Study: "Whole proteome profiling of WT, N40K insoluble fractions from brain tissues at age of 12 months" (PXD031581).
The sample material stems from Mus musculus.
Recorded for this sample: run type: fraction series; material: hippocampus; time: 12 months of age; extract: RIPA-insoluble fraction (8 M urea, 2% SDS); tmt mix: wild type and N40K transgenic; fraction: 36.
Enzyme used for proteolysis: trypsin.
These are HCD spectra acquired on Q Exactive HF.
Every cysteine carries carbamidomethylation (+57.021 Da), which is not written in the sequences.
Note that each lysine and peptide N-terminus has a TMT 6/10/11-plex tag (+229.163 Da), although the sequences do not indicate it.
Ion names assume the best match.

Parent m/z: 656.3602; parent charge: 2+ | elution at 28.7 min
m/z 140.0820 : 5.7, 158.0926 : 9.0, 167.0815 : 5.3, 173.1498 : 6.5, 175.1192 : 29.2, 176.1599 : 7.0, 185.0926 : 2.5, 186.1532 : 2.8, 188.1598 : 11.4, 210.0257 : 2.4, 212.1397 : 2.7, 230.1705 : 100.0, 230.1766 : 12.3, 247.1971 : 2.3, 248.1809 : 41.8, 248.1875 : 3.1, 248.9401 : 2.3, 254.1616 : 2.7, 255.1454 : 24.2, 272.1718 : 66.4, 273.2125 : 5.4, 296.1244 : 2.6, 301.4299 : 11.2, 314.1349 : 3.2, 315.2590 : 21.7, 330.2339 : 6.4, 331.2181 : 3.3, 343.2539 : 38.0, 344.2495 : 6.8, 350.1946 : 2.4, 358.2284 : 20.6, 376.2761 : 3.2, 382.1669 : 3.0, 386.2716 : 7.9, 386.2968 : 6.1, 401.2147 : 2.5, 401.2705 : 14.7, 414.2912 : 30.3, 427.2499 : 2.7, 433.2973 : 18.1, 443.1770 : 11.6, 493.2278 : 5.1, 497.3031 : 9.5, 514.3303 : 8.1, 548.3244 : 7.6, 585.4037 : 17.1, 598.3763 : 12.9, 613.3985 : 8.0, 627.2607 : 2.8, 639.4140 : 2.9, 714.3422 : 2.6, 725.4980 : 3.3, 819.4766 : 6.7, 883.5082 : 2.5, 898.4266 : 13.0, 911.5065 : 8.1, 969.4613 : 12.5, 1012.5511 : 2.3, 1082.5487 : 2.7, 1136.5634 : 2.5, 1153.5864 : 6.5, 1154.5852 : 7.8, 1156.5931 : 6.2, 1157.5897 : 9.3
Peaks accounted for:
- y1, 175.1192
- y2, 272.1718
- y3, 401.2147
- y6, 714.3422
- y8, 898.4266
- y9, 969.4613
- b1, 343.2539
- b2, 414.2912
- b4, 598.3763
- b7, 911.5065
- y1-17, 158.0926
- y2-18, 254.1616
- y2-17, 255.1454
- a1, 315.2590
- a2, 386.2968
- a7, 883.5082
- PSE-18 internal, 296.1244
- PSE internal, 314.1349
- PSEE internal, 443.1770
- PSPSEE internal, 627.2607
- intact tag, 230.1705
Possible peptides:
- LAPSPSEEPR	almost certain
Chemical formula: C54[13C]4H95N14[15N]O19
Precursor mass error: +1.9 ppm
Matched intensity: 56%
Order not shown by the fragments: P3-S4, P5-E7